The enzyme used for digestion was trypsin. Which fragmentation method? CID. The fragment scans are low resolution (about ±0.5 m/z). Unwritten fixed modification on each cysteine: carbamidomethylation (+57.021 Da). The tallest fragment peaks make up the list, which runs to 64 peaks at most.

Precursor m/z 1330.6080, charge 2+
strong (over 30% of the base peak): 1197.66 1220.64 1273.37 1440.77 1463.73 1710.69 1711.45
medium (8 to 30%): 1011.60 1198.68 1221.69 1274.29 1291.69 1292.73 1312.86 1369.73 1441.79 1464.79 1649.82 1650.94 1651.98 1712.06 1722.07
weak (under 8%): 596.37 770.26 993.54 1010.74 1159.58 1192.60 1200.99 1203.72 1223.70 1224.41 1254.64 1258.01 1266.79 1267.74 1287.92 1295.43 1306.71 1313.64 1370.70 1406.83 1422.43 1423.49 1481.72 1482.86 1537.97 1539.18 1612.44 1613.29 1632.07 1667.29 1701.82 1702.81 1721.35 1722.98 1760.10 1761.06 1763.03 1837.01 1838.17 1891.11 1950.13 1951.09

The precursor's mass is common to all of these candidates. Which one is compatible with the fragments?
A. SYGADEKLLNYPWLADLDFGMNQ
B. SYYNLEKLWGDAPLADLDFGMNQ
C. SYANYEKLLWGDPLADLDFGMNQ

B, that is, SYYNLEKLWGDAPLADLDFGMNQ.

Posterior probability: 99%
Peak labels:
596.37 y(5)
1011.60 b(8)
1197.66 b(9)
1198.68 b(9) M+1
1203.72 y(11)-NH3
1220.64 y(11)
1221.69 y(11) M+1
1254.64 b(10)
1291.69 y(12)
1292.73 y(12) M+1
1369.73 b(11)
1370.70 b(11) M+1
1406.83 y(13)
1440.77 b(12)
1441.79 b(12) M+1
1463.73 y(14)
1464.79 y(14) M+1
1537.97 b(13)
1649.82 y(15)
1650.94 b(14)
1651.98 b(14) M+1
1722.07 b(15)
1722.98 b(15) M+1
1763.03 y(16)
1837.01 b(16)
1838.17 b(16) M+1
1891.11 y(17)
1950.13 b(17)
1951.09 b(17) M+1